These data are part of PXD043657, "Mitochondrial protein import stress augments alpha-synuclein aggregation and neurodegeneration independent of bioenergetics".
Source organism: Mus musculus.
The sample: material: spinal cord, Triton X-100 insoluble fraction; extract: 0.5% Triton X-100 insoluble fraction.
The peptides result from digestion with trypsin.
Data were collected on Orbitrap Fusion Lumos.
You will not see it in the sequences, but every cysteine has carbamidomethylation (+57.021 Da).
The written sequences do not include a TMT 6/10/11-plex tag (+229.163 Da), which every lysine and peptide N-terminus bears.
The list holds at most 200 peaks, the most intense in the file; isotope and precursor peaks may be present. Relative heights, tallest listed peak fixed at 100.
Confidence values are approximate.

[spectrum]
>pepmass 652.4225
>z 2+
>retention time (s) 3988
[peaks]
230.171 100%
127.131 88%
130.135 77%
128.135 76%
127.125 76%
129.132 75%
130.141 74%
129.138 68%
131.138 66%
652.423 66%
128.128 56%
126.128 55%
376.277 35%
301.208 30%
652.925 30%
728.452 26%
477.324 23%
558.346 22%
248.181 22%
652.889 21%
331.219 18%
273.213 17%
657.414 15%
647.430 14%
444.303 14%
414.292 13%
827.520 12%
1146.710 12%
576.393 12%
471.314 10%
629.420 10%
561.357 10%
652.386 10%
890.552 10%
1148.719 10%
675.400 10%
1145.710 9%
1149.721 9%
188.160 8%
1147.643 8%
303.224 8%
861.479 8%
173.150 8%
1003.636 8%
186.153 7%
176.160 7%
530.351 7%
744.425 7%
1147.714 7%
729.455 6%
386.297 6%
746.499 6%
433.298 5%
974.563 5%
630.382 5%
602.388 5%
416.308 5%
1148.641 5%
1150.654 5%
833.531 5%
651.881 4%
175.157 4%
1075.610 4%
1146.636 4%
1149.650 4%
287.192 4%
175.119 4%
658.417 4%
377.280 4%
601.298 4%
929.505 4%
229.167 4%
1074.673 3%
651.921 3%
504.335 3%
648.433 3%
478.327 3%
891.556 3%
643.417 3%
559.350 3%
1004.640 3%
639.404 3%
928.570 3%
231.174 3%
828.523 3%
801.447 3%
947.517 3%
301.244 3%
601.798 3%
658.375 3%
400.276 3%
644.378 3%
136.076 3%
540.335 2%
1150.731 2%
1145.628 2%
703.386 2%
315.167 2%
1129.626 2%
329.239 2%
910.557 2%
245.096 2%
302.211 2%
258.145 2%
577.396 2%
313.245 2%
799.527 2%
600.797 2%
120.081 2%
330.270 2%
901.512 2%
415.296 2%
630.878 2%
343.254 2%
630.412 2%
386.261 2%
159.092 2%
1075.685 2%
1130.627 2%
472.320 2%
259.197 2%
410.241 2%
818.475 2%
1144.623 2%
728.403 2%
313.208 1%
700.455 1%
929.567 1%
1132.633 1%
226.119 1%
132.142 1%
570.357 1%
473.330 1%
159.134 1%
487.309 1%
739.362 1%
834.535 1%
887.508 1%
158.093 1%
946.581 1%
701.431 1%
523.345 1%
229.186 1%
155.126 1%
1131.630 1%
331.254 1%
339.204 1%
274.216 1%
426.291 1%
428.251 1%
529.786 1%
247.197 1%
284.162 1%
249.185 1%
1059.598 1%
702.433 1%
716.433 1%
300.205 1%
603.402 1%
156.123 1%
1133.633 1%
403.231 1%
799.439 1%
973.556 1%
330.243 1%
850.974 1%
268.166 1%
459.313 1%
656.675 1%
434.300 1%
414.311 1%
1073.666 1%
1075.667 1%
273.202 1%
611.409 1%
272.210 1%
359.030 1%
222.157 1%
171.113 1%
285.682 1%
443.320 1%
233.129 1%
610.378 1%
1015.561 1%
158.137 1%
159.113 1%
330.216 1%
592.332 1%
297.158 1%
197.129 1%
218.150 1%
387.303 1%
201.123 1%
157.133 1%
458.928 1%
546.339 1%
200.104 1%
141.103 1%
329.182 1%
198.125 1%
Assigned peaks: y_1 +K (376.28), y_2 +T (477.32), y_3 +V (576.39), y_4 +A (647.43), y_5 +V (746.50), y_6 +S (833.53), y_7 +G (890.55), y_8 +L (1003.64), b_1 +A (301.21), b_2 +L (414.29), b_3 +G (471.31), b_4 +S (558.35), b_5 +V (657.41), b_6 +A (728.45), b_7 +V (827.52), b_8 +T (928.57), y_2-H2O (459.31), y_4-H2O (629.42), b_4-H2O (540.34), b_5-H2O (639.40), b_8-H2O (910.56), a_1 (273.21), a_2 (386.30), a_3 (443.32), a_4 (530.35), a_6 (700.46), a_7 (799.53), precursor-H2O++ (643.42), precursor++ (652.42), internal-LG (171.11), internal-VT (201.12), internal-LGS (258.15), internal-GSVA (315.17), whole tag (230.17), reporter (126.13), reporter (127.13), reporter (127.13), reporter (128.13), reporter (128.14), reporter (129.13), reporter (129.14), reporter (130.14), reporter (130.14), reporter (131.14), reporter isotope (132.14), whole tag isotope (231.17), a_1 isotope (274.22), b_1 isotope (302.21), y_1 isotope (377.28), a_2 isotope (387.30), b_2 isotope (415.30), b_3 isotope (472.32), y_2 isotope (478.33), b_4 isotope (559.35), y_3 isotope (577.40), y_4 isotope (648.43), precursor++ isotope (652.93), b_5 isotope (658.42), b_6 isotope (729.46), b_7 isotope (828.52), y_6 isotope (834.54), y_7 isotope (891.56), b_8 isotope (929.57), y_8 isotope (1004.64)
Call: ALGSVAVTK
Certainty: high, 99%
Molecular formula: C53[13C]8H108N12[15N]2O16
Monoisotopic mass: 1302.8277 Da
Mass error: +2.1 ppm
Intensity explained: 75%
Cleavages seen: 8 of 8
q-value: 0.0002
Protein match: Transgelin-3 (Tagln3, Q9R1Q8)
Precursor neutral mass: 1302.830 Da
Cleavage: one end was not made by the enzyme